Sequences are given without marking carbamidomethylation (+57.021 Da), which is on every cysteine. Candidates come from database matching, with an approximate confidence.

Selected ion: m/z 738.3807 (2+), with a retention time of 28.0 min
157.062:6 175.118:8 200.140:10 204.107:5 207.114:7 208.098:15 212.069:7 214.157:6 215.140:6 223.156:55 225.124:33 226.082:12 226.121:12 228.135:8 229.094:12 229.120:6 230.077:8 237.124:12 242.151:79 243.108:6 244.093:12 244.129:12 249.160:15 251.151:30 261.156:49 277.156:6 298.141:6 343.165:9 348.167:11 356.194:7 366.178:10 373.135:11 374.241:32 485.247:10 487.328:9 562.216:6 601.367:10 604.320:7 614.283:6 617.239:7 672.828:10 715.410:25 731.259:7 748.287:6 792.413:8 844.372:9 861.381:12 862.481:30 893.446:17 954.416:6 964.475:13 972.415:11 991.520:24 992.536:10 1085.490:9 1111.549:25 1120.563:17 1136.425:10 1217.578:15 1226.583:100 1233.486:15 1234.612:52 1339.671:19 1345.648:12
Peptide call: LQNEEFNNILNK (99%)
Mods: none
Chemical formula: C64H102N18O22
Precursor mass error: +3.5 ppm
Explained intensity: 50%
Bonds covered: 9 of 11
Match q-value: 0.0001
What each peak is: b2 = 242.151; y10 = 1234.612; y2 = 261.156; b2-NH3 = 225.124; y3 = 374.241; y7 = 862.481; y6 = 715.410; y8 = 991.520; y9 = 1120.563; y10-NH3 = 1217.578; int(NE) = 244.093; y2-NH3 = 244.129; int(NE-H2O) = 226.082; int(NN) = 229.094; y11-NH3 = 1345.648; b8-NH3 = 972.415; int(NEE) = 373.135; y5 = 601.367; int(NI-CO) = 200.140; y11-H2O++ = 672.828; b9-NH3 = 1085.490; y4 = 487.328; int(NI) = 228.135; b3 = 356.194; int(QN) = 243.108; a2 = 214.157; b5 = 614.283

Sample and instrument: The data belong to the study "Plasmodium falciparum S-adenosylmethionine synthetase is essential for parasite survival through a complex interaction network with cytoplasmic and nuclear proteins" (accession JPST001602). Conditions of this sample: organism: Plasmodium falciparum; strain: NF54; extract: streptavidin pull-down of biotinylated proteins; method: nanoLC-MS/MS Orbitrap Exploris 480 DDA positive mode. Protease for the digest: trypsin. Peptides were fragmented with HCD.